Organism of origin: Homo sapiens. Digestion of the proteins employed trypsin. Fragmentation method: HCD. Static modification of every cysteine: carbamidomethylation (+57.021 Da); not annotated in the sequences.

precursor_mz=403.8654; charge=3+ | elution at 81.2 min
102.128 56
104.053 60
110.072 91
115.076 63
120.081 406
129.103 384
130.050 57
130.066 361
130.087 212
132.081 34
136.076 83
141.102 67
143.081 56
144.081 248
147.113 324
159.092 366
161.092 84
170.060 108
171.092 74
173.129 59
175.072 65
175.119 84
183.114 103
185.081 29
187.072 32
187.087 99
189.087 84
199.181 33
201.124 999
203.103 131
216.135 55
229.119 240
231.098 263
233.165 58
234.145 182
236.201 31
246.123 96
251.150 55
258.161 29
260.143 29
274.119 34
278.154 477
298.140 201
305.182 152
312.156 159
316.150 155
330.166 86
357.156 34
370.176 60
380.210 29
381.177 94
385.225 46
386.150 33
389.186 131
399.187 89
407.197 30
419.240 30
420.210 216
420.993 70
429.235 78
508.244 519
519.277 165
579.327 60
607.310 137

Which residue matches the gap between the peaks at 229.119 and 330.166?
Difference 101.047, in line with threonine (T) (residue mass 101.048).

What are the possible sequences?
DLTSWVTEMK (confidence 0.99)

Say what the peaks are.
147.113 (y(1)), 278.154 (y(2)), 407.197 (y(3)), 508.244 (y(4)), 607.310 (y(5)), 229.119 (b(2)), 330.166 (b(3)), 129.103 (y(1)-18), 130.087 (y(1)-17), 260.143 (y(2)-18), 389.186 (y(3)-18), 312.156 (b(3)-18), 399.187 (b(4)-18), 201.124 (a(2)), 161.092 (internal TS-28), 189.087 (internal TS), 203.103 (internal TE-28), 231.098 (internal TE), 246.123 (internal SW-28), 274.119 (internal SW), 104.053 (imm M), 159.092 (imm W)
Further peaks fit a co-eluting peptide: DSLIFLVDASK (3+, m/z 403.22): 234.145 (y(2)), 305.182 (y(3)), 316.150 (b(3)), 420.210 (y(4)), 429.235 (b(4)), 519.277 (y(5))